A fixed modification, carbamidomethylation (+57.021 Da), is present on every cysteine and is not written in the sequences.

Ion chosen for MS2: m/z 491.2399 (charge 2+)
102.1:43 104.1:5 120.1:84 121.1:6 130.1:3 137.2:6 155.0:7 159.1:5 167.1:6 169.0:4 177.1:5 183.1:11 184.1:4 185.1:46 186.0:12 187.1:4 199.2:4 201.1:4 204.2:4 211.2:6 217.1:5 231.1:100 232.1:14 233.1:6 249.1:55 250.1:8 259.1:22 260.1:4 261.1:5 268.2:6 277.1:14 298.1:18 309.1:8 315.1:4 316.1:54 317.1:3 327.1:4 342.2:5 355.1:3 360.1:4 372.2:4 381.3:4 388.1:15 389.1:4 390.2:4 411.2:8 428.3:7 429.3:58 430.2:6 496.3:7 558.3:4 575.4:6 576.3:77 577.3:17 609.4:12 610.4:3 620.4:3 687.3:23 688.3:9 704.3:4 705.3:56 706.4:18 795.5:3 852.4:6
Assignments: {"185.1": "y_1 +R[Label:13C(6)15N(4)]", "316.1": "y_2 +M", "429.3": "y_3 +L", "576.3": "y_4 +F", "705.3": "y_5 +E", "852.4": "y_6 +F", "277.1": "b_2 +EF", "167.1": "y_1-H2O", "298.1": "y_2-H2O", "411.2": "y_3-H2O", "558.3": "y_4-H2O", "687.3": "y_5-H2O", "259.1": "b_2-H2O", "388.1": "b_3-H2O", "102.1": "a_1", "249.1": "a_2", "104.1": "immonium M", "120.1": "immonium F", "430.2": "y_3+i", "577.3": "y_4+i", "706.4": "y_5+i"}
Peptide: EFEFLMR[Label:13C(6)15N(4)]
Assignment confidence: confident, 99%
Alternatives: none close
Modifications: a heavy SILAC label on R7
Elemental formula: C39[13C]6H66N6[15N]4O12S
Theoretical neutral mass: 980.4665 Da
Share of listed intensity explained: 66%
Bond coverage: 6 of 6
Protein: Forkhead box protein K1 (FOXK1, P85037)
Residues: 113-119
Species: Homo sapiens
Neutral mass: 980.465 Da
Order not shown by the fragments: none

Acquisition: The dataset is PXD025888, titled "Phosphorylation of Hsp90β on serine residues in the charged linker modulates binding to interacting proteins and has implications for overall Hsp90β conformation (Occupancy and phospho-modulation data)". The sample was prepared from Homo sapiens. Which instrument? Orbitrap Fusion. Fragment masses are of low resolution, good to about 0.5 m/z.